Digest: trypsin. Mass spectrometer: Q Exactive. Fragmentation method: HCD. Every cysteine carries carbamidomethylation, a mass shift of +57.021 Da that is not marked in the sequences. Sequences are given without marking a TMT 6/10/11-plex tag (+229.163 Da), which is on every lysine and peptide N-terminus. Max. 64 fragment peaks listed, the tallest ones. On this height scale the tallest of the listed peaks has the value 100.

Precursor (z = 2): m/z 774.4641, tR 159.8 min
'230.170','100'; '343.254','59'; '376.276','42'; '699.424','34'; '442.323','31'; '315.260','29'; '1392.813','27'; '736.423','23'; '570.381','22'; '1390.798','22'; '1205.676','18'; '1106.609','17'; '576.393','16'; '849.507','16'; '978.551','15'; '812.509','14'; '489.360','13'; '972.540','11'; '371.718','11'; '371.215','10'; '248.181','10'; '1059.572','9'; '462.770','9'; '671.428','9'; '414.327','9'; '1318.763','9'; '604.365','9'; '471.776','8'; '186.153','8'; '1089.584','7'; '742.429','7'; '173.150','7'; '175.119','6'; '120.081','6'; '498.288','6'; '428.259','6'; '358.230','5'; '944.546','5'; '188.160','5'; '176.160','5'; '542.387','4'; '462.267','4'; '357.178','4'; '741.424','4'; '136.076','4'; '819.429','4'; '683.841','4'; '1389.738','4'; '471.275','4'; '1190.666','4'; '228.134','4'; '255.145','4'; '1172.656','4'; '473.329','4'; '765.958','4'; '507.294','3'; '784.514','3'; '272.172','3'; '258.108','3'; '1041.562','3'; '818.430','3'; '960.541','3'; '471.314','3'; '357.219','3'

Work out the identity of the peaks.
376.276  y1 +K
489.360  y2 +L
576.393  y3 +S
736.423  y4 +C
849.507  y5 +L
978.551  y6 +E
1106.609  y7 +Q
1205.676  y8 +V
343.254  b1 +L
442.323  b2 +V
570.381  b3 +Q
699.424  b4 +E
812.509  b5 +L
972.540  b6 +C
1059.572  b7 +S
1172.656  b8 +L
960.541  y6-H2O
1089.584  y7-NH3
1041.562  b7-H2O
315.260  a1
414.327  a2
542.387  a3
671.428  a4
784.514  a5
944.546  a6
765.958  precursor-NH3(2+)
228.134  VQ internal
258.108  QE internal
357.178  VQE internal
230.170  whole tag

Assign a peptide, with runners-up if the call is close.
LVQELCSLK [secure, 99%]

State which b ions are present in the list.
b1, b2, b3, b4, b5, b6, b7 and b8.